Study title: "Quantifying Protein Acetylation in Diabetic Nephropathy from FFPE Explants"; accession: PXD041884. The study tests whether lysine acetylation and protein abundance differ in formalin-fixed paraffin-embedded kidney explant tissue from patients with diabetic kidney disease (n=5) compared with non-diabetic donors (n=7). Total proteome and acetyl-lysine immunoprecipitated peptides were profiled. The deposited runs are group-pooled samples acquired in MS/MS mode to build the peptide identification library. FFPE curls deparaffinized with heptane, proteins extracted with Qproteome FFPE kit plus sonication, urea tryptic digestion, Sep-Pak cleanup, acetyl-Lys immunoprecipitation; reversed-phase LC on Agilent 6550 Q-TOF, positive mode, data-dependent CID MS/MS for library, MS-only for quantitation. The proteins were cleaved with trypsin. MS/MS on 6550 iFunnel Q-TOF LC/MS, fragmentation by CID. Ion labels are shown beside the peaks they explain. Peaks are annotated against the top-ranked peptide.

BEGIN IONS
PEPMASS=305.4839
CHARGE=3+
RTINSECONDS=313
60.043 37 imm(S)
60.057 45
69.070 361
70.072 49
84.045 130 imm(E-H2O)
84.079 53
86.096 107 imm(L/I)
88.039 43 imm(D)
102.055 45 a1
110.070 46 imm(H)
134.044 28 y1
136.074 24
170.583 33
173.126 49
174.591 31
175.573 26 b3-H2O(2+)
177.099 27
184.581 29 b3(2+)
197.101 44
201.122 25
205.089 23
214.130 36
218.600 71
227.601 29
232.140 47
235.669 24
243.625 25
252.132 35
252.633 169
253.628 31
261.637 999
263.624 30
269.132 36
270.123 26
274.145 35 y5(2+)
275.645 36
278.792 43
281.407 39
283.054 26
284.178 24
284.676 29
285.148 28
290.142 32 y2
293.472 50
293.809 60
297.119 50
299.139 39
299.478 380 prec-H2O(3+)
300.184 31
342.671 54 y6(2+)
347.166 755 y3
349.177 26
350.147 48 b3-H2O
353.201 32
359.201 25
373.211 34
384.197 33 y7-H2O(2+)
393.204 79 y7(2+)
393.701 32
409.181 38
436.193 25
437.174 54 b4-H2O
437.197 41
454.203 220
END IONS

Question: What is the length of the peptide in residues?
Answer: It has 8 residues.

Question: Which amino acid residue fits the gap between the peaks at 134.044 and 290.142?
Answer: Delta = 156.098; match: arginine (R) (residue mass 156.101).

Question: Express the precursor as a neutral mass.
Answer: The value is 913.430 Da, the product of (m/z − 1.00728) and 3.

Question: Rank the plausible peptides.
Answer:
1) ETHSIGRD, probability 95%

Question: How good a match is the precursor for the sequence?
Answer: The calculated value is m/z 305.4824, and the resulting error is +4.9 ppm.